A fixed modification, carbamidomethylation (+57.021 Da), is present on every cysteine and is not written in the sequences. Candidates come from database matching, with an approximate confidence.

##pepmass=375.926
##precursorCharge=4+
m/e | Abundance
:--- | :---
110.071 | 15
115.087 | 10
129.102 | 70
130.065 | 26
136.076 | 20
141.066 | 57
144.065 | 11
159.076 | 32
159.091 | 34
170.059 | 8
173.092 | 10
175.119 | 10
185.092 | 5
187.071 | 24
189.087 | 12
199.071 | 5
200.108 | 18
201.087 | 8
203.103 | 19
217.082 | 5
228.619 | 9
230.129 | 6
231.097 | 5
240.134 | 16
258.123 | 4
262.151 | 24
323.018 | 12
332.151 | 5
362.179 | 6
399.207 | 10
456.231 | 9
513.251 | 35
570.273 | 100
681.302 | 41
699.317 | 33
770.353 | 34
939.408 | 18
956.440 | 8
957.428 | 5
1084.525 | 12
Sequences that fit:
- ADTEKWAEGGGHSR: 99%
Modified residues: none | Molecular formula: C62H93N21O23 | Bond coverage: 11 of 13 | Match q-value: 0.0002 | From protein: Secretogranin-1 (CHGB, P05060) | Organism: Homo sapiens | Measured neutral mass: 1499.675 Da | Order not shown by the fragments: A1-D2, T3-E4
Assignments:
110.07  Imm-H
159.08  a2
159.09  Imm-W
173.09  AE-CO internal
175.12  y1
187.07  b2
189.09  DT-CO internal
199.07  DT-H2O internal
200.11  y3++
201.09  AE internal
203.10  TE-CO internal
217.08  DT internal
228.62  y4++
230.13  WA-CO internal
231.10  TE internal
258.12  WA internal
262.15  y2
362.18  y10+++
399.21  y3
456.23  y4
513.25  y5
570.27  y6
681.30  y7-H2O
699.32  y7
770.35  y8
939.41  y9-NH3
956.44  y9
1084.53  y10

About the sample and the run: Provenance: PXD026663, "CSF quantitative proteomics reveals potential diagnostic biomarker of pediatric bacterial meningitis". Source organism: Homo sapiens. Label-free proteomics of cerebrospinal fluid from children with bacterial meningitis, viral meningitis and non-infected hospital controls. The aim is to find proteins that distinguish bacterial meningitis from the other groups as diagnostic biomarkers. Sample details: material: cerebrospinal fluid. Proteins were subjected to digestion with trypsin. The measurements were made on Q Exactive. The peak lists were processed by MaxQuant, which moves fragments of known charge to their 1+ m/z.